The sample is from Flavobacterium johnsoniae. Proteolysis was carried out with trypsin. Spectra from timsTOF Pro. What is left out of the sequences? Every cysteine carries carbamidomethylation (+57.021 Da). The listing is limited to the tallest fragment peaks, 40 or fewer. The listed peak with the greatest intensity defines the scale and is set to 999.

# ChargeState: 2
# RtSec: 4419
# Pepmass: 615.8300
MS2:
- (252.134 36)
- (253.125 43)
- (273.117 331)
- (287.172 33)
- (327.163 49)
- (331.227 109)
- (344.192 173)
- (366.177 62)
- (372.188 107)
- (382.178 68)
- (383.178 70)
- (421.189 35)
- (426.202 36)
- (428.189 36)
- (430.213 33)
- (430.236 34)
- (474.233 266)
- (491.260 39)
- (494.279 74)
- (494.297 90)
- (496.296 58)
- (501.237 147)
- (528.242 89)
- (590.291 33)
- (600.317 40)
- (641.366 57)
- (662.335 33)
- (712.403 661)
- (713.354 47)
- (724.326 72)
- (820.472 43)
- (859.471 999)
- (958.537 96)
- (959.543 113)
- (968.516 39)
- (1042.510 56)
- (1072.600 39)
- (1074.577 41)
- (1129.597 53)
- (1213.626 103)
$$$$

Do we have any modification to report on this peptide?
No modifications to list.

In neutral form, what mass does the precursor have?
1229.645 Da, from (m/z − 1.00728) × 2.

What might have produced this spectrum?
TGNVFAFYLAK
Confidence in the match: almost certain, 99%

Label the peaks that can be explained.
y3 331.227, y4 494.297, y5 641.366, y6 712.403, y7 859.471, y7 2+ 430.236, y8 958.537, y10 1129.597, b3 273.117, b4 372.188, b6 590.291, b5-H2O 501.237, a4 344.192, int AFY 382.178, y8 isotope 959.543

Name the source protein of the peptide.
alpha-L-fucosidase (BKM63_11305, A0A1J7C937), residues 416 to 426.

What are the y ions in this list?
y3, y4, y5, y6, y7, y8 and y10.